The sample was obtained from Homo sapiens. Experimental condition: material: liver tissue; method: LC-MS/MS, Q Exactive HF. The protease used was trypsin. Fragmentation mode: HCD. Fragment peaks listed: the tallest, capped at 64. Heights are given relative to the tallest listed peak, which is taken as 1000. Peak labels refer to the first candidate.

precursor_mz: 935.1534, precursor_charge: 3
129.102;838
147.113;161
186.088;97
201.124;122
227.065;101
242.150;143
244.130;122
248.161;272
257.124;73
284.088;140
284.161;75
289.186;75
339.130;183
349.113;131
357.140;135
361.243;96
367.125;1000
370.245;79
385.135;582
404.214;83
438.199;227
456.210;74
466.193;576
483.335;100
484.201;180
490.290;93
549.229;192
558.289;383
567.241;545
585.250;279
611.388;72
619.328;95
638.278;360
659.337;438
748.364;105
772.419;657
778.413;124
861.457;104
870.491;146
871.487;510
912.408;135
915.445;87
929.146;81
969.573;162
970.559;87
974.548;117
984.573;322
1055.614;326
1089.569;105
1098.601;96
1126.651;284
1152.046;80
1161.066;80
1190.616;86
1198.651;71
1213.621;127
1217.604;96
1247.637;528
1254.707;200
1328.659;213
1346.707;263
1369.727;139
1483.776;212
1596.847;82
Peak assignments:
y1 147.113
y2 248.161
y3 361.243
y4 490.290
y5 619.328
y6 748.364
y7 861.457
y8 974.548
y9 1089.569
y10 1190.616
y11 1247.637
y12 1346.707
b3 370.245
b4 483.335
b5 611.388
b7 870.491
b9 1098.601
b10 1213.621
b11 1328.659
b13(2+) 778.413
y1-H2O 129.102
y20-NH3(2+) 1152.046
parent-NH3(3+) 929.146
Peptide: KLQIQC(+57.02)VVEDDKVGTDLLEEEITK picked at isotope +1 (confidence 0.90)
Elemental formula: C120H204N30O44S
Calculated mass: 2801.4368 Da
Matched intensity: 29%
Backbone bonds with an ion: 19 of 23
Organism: Homo sapiens
Precursor neutral mass: 2802.438 Da (M+1 peak)